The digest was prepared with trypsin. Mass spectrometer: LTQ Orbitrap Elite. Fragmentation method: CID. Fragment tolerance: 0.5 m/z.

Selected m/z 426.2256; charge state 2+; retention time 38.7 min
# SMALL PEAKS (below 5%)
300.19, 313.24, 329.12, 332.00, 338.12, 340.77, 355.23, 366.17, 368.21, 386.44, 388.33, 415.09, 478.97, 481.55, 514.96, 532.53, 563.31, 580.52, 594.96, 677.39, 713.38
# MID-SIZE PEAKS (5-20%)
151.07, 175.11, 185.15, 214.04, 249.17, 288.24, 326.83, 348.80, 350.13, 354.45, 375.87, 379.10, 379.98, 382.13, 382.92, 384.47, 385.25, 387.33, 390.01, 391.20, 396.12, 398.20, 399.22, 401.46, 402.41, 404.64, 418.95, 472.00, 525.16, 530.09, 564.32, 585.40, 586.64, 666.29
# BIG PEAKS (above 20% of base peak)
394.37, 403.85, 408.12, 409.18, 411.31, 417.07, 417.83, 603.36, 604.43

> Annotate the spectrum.
m/z 175.11: y1 +R
m/z 288.24: y2 +L
m/z 401.46: y3 +I
m/z 603.36: y5 +MA
m/z 249.17: b2 +M[Oxidation]T
m/z 564.32: b5 +MAI
m/z 677.39: b6 +L
m/z 417.07: p-H2O 2+
m/z 402.41: y3 M+1
m/z 604.43: y5 M+1

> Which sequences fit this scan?
M[Oxidation]TMAILR
Posterior probability: 0.95

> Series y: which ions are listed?
y1, y2, y3 and y5.

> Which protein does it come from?
Interleukin-17A (A0A8C0QM34), residues 1 to 7.

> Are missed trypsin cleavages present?
There are none.